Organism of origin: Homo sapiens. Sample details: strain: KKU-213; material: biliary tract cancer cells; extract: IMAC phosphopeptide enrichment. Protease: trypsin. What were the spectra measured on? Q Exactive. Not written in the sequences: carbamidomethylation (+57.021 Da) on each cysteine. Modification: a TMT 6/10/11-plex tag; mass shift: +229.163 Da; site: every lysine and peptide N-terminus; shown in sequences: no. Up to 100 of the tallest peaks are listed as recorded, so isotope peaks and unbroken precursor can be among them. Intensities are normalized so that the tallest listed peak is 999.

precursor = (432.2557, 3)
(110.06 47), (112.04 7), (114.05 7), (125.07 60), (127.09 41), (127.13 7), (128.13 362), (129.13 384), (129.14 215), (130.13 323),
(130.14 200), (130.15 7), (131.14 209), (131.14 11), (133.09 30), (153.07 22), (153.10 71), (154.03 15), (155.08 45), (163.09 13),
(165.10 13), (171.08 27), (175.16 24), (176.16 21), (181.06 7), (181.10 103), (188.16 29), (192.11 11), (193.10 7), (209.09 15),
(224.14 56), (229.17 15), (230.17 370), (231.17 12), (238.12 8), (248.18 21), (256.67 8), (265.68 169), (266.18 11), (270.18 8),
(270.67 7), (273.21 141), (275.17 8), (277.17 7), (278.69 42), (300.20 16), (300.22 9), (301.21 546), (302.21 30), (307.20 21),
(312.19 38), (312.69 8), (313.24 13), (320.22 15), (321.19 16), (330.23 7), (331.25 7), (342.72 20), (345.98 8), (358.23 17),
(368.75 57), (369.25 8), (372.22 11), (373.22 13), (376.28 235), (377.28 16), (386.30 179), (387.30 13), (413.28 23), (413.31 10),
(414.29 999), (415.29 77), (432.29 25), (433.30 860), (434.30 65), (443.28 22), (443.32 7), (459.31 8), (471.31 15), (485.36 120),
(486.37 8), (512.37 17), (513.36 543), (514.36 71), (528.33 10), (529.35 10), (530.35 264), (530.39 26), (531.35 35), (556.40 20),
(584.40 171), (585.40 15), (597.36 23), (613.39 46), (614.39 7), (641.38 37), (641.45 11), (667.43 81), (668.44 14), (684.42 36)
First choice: ALVAT(+79.97)PGK, confident, 99%
Formula: C50[13C]8H102N11[15N]2O17P
Calculated monoisotopic mass: 1293.7463 Da
Share of listed intensity explained: 74%
Bond coverage: 6 of 7
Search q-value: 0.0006
Protein: Nucleolin (NCL, P19338)
Residues: 117-124
Precursor neutral mass: 1293.745 Da
Residues the ladder does not order: P6-G7
Assignments: 376.28 y1+; 530.35 y3+; 265.68 y3++; 301.21 b1+; 414.29 b2+; 513.36 b3+; 584.40 b4+; 613.39 y4-H3PO4+; 307.20 y4-H3PO4++; 684.42 y5-H3PO4+; 342.72 y5-H3PO4++; 667.43 b5-H3PO4+; 273.21 a1+; 386.30 a2+; 485.36 a3+; 556.40 a4+; 127.09 PG-CO internal; 155.08 PG internal; 230.17 intact tag; 127.13 tag reporter; 128.13 tag reporter; 129.13 tag reporter; 129.14 tag reporter; 130.13 tag reporter; 130.14 tag reporter; 130.15 tag reporter; 131.14 tag reporter; 131.14 tag reporter; 231.17 intact tag iso1; 266.18 y3++ iso1; 302.21 b1+ iso1; 377.28 y1+ iso1; 387.30 a2+ iso1; 415.29 b2+ iso1; 486.37 a3+ iso1; 514.36 b3+ iso1; 531.35 y3+ iso1; 585.40 b4+ iso1; 614.39 y4-H3PO4+ iso1; 668.44 b5-H3PO4+ iso1